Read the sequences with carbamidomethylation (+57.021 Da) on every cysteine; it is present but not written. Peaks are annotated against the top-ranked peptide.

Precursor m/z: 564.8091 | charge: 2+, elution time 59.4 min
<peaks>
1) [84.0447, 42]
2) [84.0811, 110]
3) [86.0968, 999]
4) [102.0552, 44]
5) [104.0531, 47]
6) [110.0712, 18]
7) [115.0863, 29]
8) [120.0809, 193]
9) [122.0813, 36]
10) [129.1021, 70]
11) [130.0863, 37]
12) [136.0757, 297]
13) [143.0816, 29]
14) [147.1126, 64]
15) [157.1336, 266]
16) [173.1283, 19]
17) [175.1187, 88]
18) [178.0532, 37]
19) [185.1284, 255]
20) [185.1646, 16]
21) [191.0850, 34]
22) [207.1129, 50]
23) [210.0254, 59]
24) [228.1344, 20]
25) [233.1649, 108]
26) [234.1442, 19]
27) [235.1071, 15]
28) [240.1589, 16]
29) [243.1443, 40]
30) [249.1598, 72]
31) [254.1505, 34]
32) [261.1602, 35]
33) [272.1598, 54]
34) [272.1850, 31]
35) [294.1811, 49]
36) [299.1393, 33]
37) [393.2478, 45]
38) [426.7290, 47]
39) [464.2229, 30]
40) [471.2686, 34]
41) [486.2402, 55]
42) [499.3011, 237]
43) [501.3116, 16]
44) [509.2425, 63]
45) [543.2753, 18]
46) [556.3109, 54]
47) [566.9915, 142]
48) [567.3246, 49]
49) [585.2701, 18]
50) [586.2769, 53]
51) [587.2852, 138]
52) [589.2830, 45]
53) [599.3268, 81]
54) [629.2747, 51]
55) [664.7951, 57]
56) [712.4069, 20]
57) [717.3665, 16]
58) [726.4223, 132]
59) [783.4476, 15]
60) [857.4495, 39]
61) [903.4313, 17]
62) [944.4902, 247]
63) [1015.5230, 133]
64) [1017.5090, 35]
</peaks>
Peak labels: y1 +K = 147.1126, y2 +F = 294.1811, y3 +V = 393.2478, y4 +Y = 556.3109, y6 +GI = 726.4223, y7 +M = 857.4495, y8 +S = 944.4902, y9 +A = 1015.5230, b2 +IA = 185.1284, b3 +S = 272.1598, y1-H2O = 129.1021, y1-NH3 = 130.0863, b3-H2O = 254.1505, a2 = 157.1336, immonium K-NH3 = 84.0811, immonium L/I = 86.0968, immonium M = 104.0531, immonium F = 120.0809, immonium Y = 136.0757
Putative IDs:
1. IASMGIYVFK, probability 0.99
Theoretical neutral mass: 1127.6049 Da | Precursor error: -1.1 ppm | Matched intensity: 59% | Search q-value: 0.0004 | From protein: Glucose-1-phosphate adenylyltransferase (glgC, P52415) | Organism: Synechocystis sp. | Observed mass: 1127.604 Da | Termini: one end was not made by the enzyme | Residues whose order the peaks leave open: G5-I6

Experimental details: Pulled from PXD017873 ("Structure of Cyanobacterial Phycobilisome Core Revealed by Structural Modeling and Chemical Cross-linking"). Organism of origin: Synechocystis sp. PCC 6803 substr. GT-S. Recorded for this sample: treatment: BS3 chemical cross-linking. Digest: trypsin. The mass spectrometer was Q Exactive HF.